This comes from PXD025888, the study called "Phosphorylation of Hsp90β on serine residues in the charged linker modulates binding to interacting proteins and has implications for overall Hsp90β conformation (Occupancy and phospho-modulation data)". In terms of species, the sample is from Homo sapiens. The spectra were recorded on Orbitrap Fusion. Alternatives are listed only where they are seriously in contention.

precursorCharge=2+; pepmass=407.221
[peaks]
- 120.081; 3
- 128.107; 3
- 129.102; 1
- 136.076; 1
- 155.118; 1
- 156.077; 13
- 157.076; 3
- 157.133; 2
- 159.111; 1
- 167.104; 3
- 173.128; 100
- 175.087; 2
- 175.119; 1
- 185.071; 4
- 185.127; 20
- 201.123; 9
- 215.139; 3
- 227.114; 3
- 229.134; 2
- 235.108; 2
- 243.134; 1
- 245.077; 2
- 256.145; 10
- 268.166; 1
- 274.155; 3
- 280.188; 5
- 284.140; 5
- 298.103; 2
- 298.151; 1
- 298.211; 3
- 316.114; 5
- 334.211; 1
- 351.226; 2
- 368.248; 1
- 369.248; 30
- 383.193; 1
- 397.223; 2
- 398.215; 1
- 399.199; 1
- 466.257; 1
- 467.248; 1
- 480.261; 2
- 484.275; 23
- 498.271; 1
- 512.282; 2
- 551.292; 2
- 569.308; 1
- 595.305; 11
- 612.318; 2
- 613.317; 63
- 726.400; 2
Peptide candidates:
* SLEDLAR(+10), almost certain
Mods: a heavy SILAC label on R7
Calculated mass: 812.4268 Da
Intensity explained: 73%
Bond coverage: 5 of 6
Protein match: Coiled-coil domain-containing protein 154 (CCDC154, A6NI56)
Protein positions: 442-448
Protein's organism: Homo sapiens
Measured neutral mass: 812.427 Da
Ions assigned:
* 185.127 = y1
* 369.248 = y3
* 484.275 = y4
* 613.317 = y5
* 726.400 = y6
* 201.123 = b2
* 466.257 = y4-H2O
* 467.248 = y4-NH3
* 595.305 = y5-H2O
* 173.128 = a2
* 398.215 = precursor-H2O^2
* 215.139 = int. LE-CO
* 243.134 = int. LE
* 245.077 = int. ED